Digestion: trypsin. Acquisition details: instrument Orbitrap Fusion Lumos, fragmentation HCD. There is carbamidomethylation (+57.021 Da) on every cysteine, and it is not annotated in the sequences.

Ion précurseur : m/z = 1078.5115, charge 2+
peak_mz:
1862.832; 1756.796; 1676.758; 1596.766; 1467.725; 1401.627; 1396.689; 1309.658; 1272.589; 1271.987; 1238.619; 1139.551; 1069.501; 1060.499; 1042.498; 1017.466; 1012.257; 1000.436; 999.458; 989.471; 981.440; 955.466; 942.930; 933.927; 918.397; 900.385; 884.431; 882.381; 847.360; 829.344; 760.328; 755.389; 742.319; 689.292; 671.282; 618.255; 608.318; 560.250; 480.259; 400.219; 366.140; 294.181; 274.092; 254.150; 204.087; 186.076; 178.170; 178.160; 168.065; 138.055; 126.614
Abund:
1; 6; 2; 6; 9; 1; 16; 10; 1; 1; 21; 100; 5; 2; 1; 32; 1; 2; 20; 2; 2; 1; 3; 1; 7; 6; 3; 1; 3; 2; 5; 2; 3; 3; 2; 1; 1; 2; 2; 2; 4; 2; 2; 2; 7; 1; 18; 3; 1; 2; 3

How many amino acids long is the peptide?
The peptide has 19 residues.

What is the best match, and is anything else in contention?
GTLQCEASAVPSAEFQWFK
Chance of being right: 99%

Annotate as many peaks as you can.
y9 (1139.551), b10 (1017.466), y10 (1238.619), y12 (1396.689), y11 (1309.658), y13 (1467.725), b9 (918.397), y15 (1756.796), y14 (1596.766), b9-H2O (900.385), b7 (760.328), p-H2O^2 (1069.501), b8 (847.360), b6 (689.292), y16^2 (942.930), b7-H2O (742.319), y6 (884.431), y3 (480.259), y5 (755.389), b5 (560.250), b16 (1676.758), b8-H2O (829.344), y2 (294.181), b10-NH3 (1000.436), a10 (989.471), b4 (400.219), b3-H2O (254.150), b6-H2O (671.282), b13 (1272.589), b17 (1862.832), y7 (955.466), y8 (1042.498), b14 (1401.627), y4 (608.318), y16-H2O^2 (933.927)